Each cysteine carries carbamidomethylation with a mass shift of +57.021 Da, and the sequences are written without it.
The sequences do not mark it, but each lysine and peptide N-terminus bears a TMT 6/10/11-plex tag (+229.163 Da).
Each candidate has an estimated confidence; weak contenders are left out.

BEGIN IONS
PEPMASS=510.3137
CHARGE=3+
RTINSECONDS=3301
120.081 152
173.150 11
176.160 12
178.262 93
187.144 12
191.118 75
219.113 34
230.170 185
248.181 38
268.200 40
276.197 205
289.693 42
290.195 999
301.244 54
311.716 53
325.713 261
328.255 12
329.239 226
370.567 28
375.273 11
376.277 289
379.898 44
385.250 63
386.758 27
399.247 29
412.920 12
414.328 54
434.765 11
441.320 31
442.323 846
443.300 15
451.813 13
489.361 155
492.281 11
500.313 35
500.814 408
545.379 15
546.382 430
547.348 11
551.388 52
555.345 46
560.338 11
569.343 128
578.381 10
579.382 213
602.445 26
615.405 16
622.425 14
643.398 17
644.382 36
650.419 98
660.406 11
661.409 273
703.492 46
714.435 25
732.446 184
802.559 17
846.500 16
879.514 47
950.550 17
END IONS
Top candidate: VIHAFADGLK [almost certain, 99%]
Calculated mass: 1527.9179 Da
Precursor mass error: +0.9 ppm
Matched intensity: 75%
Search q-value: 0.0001
Identified fragments:
376.277 y1 +K
489.361 y2 +L
546.382 y3 +G
661.409 y4 +D
732.446 y5 +A
879.514 y6 +F
950.550 y7 +A
329.239 b1 +V
442.323 b2 +I
579.382 b3 +H
290.195 b3^2+
650.419 b4 +A
325.713 b4^2+
399.247 b5^2+ +F
434.765 b6^2+ +A
492.281 b7^2+ +D
643.398 y4-H2O
644.382 y4-NH3
714.435 y5-H2O
301.244 a1
414.328 a2
551.388 a3
622.425 a4
191.118 internal-AF-CO
219.113 internal-AF
120.081 imm F
230.170 cleaved tag

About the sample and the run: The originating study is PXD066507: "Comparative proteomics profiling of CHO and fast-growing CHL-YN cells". Sample: Cricetulus griseus. The sample: tmt channels: CHO-K1-IgG cells, CHL-YN-IgG cells, lung tissue (triplicates); fraction: 24. Proteins were subjected to digestion with trypsin. Precursors were fragmented using HCD; instrument: Orbitrap Fusion Lumos.